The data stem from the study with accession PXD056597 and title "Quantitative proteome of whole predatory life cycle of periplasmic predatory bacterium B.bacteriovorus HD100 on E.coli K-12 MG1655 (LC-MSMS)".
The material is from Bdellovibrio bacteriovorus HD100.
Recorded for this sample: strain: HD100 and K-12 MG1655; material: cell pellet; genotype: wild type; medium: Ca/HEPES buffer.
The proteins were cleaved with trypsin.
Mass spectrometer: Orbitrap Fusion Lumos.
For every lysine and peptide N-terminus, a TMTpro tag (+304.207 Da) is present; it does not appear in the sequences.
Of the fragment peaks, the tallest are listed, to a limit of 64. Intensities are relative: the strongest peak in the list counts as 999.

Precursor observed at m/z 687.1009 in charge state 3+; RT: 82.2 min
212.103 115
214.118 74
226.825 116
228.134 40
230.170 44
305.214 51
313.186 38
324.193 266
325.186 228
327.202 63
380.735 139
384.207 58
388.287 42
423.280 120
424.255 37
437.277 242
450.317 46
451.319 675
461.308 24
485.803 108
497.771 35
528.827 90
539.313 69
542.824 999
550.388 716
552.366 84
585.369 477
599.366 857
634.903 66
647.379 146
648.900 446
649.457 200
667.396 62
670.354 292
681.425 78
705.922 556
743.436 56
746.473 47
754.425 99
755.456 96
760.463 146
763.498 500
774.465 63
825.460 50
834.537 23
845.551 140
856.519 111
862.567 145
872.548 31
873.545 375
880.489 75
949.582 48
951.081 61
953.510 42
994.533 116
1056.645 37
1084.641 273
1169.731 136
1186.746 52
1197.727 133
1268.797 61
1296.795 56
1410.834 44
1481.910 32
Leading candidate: RADLIPNLVNVVK, 0.99
Mods: only the fixed ones; Calculated monoisotopic mass: 2058.2810 Da; Precursor mass error: -0.1 ppm; Intensity explained: 83%; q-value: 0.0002; Organism: Bdellovibrio bacteriovorus; Neutral mass: 2058.281 Da; Stretches of unproven order: R1-D3
What each peak is:
212.103 115 internal PN
214.118 74 internal VN
226.825 116 unassigned
228.134 40 internal NL
230.170 44 unassigned
305.214 51 whole tag
313.186 38 internal VNV
324.193 266 b(3)++
325.186 228 internal IPN
327.202 63 internal NLV
380.735 139 b(4)++
384.207 58 unassigned
388.287 42 unassigned
423.280 120 unassigned
424.255 37 internal PNLV
437.277 242 b(5)++
450.317 46 unassigned
451.319 675 y(1)
461.308 24 unassigned
485.803 108 b(6)++
497.771 35 unassigned
528.827 90 unassigned
539.313 69 unassigned
542.824 999 b(7)++
550.388 716 y(2)
552.366 84 unassigned
585.369 477 y(8)-NH3++
599.366 857 b(8)++
634.903 66 unassigned
647.379 146 b(3)
648.900 446 b(9)++
649.457 200 y(3)
667.396 62 unassigned
670.354 292 unassigned
681.425 78 precursor-NH3+++
705.922 556 b(10)++
743.436 56 b(4)-NH3
746.473 47 y(4)-NH3
754.425 99 unassigned
755.456 96 b(11)++
760.463 146 b(4)
763.498 500 y(4)
774.465 63 unassigned
825.460 50 unassigned
834.537 23 unassigned
845.551 140 a(5)
856.519 111 b(5)-NH3
862.567 145 y(5)
872.548 31 unassigned
873.545 375 b(5)
880.489 75 unassigned
949.582 48 unassigned
951.081 61 unassigned
953.510 42 unassigned
994.533 116 unassigned
1056.645 37 a(7)
1084.641 273 b(7)
1169.731 136 a(8)
1186.746 52 y(8)
1197.727 133 b(8)
1268.797 61 a(9)
1296.795 56 b(9)
1410.834 44 b(10)
1481.910 32 unassigned